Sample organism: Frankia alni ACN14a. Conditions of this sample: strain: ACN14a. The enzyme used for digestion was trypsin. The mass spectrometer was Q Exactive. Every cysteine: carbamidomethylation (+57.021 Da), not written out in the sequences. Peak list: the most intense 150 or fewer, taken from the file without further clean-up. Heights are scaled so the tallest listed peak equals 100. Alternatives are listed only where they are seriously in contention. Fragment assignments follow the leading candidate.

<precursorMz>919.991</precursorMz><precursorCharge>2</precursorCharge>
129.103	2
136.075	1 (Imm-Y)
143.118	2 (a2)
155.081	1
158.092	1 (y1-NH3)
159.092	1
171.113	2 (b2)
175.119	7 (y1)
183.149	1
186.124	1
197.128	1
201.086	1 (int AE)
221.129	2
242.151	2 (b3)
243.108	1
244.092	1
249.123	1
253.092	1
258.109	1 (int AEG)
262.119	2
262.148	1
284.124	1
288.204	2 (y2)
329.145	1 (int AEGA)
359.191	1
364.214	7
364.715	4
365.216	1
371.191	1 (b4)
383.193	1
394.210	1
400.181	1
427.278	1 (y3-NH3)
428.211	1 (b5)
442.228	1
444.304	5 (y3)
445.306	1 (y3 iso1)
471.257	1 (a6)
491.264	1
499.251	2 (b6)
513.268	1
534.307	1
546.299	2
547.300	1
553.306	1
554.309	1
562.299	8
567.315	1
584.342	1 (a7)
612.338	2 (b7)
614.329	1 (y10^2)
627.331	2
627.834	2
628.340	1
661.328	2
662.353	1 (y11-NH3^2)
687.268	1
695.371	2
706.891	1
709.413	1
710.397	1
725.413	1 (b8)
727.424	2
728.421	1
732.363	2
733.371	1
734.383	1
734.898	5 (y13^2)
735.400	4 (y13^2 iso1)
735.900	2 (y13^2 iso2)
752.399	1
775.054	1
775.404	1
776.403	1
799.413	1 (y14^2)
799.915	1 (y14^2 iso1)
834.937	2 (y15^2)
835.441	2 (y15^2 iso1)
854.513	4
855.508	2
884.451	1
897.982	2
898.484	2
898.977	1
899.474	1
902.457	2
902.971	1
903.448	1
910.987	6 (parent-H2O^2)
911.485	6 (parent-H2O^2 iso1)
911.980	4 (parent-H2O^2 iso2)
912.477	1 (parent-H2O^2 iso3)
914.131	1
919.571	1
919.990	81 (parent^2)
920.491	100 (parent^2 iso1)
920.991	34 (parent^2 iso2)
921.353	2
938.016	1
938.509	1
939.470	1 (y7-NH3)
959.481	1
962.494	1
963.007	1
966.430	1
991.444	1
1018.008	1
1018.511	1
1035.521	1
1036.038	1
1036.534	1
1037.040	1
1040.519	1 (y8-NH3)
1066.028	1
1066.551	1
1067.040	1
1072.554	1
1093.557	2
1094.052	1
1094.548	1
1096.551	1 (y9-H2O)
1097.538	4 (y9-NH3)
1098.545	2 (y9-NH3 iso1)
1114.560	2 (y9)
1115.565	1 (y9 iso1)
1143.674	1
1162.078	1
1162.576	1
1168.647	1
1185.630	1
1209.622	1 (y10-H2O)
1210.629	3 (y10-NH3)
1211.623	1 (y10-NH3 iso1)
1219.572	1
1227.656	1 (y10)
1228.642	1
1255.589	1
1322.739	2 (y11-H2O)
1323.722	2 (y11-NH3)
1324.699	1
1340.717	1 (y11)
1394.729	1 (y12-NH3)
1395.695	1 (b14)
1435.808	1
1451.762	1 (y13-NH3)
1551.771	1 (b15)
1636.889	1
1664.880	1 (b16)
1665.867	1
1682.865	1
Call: AVAEGALLGTYSFDRLR 99%
Formula: C82H131N23O25
Explained intensity: 74%
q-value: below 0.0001
Protein's organism: Frankia alni
Residues the ladder does not order: A1-V2, G9-D14